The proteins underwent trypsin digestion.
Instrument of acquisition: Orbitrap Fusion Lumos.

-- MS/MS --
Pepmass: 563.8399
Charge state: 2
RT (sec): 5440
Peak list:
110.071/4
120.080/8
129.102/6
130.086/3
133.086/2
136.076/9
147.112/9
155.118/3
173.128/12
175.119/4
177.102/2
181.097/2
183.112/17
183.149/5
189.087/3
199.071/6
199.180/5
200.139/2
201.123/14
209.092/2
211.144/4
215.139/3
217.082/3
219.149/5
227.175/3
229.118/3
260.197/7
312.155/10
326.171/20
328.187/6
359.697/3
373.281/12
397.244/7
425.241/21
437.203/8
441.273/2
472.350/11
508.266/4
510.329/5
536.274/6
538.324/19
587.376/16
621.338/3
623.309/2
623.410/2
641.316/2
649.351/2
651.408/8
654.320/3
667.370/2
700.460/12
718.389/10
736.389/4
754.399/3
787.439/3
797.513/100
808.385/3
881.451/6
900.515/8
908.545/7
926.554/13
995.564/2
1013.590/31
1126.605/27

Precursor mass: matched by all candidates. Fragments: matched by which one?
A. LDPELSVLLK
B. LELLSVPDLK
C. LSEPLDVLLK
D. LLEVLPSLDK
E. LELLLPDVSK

C. b and y ions with a match: 8 for A, 3 for B, 11 for C, 4 for D and 2 for E.

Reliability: 0.99
Peak annotations: 129.10 y1-H2O+ | 130.09 y1-NH3+ | 147.11 y1+ | 173.13 a2+ | 183.11 b2-H2O+ | 183.15 PL-CO internal | 189.09 SE-CO internal | 199.07 SE-H2O internal | 199.18 LL-CO internal | 201.12 b2+ | 211.14 PL internal | 217.08 SE internal | 227.18 LL internal | 229.12 LD internal | 260.20 y2+ | 312.16 b3-H2O+ | 326.17 PLD internal | 328.19 LDV internal | 373.28 y3+ | 425.24 PLDV internal | 441.27 LDVL internal | 472.35 y4+ | 538.32 PLDVL internal | 587.38 y5+ | 651.41 PLDVLL internal | 700.46 y6+ | 736.39 b7-H2O+ | 754.40 b7+ | 797.51 y7+ | 908.55 y8-H2O+ | 926.55 y8+ | 1013.59 y9+